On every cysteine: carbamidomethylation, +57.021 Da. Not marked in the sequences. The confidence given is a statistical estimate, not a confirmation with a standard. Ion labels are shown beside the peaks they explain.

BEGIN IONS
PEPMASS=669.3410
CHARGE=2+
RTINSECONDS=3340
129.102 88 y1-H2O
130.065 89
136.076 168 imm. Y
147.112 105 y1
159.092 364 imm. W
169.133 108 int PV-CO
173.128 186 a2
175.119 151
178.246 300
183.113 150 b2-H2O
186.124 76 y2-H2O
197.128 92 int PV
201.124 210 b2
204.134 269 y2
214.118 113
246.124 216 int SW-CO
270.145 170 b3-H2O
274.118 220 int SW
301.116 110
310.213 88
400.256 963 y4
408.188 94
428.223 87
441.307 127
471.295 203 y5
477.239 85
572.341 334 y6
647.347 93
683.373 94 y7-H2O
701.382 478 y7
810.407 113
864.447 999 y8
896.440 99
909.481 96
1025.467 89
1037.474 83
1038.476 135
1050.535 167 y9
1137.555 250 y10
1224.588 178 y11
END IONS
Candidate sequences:
1. LSSWYETAPVGK | 65%
2. ISSWYETAPVGK | 35%

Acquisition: The sample was prepared from Moorella thermoacetica ATCC 39073. Sample details: strain: ATCC 39073. Proteolysis: trypsin. Fragmentation by HCD; spectra measured on Orbitrap Fusion Lumos.